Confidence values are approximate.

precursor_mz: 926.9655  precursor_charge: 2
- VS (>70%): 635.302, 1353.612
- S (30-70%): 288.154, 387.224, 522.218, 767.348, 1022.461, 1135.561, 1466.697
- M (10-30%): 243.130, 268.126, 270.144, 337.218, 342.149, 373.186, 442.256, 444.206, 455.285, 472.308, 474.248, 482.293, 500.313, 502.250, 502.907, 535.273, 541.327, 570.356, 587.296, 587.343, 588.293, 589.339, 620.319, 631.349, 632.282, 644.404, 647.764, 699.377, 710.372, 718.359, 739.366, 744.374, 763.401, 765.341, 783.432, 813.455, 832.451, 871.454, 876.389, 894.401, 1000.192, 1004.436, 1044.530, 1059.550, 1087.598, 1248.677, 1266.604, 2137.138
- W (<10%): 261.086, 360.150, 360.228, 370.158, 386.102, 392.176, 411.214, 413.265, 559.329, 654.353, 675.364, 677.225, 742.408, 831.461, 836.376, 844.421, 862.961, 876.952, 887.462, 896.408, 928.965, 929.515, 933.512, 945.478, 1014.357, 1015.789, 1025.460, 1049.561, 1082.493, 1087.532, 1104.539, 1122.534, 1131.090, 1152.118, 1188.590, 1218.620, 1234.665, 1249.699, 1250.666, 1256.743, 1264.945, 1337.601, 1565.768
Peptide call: SSLVLSMLQQMLMEDK
Estimated confidence: 0.99
Competing matches: none close
Modifications: none
Chemical formula: C78H137N19O26S3
Monoisotopic mass: 1851.9144 Da
Matched intensity: 43%
Backbone bonds with an ion: 10 of 15
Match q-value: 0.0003
From protein: RAB11-binding protein RELCH (Relch, Q148V7)
Species: Mus musculus
Neutral mass: 1851.916 Da
Residues the ladder does not order: S1-L3, M13-K16
Annotation: y4 (522.218), y5 (635.302), y7 (894.401), y8 (1022.461), y9 (1135.561), y10 (1266.604), y11 (1353.612), y12 (1466.697), y13 (1565.768), b3 (288.154), b4 (387.224), b5 (500.313), b6 (587.343), b8 (831.461), b10 (1087.598), b11 (1218.620), y7-H2O (876.389), y8-H2O (1004.436), b3-H2O (270.144), b5-H2O (482.293), b8-H2O (813.455), a5 (472.308)

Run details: The biological material was derived from Mus musculus. Conditions of this sample: material: sperm from caudal epididymis; time: 8 weeks old; multiplexed genotypes: Tmem232 knockout and wild type. Protease for the digest: trypsin. Run on timsTOF Pro. Fragment m/z values are singly charged equivalents where a charge could be assigned, and as recorded otherwise.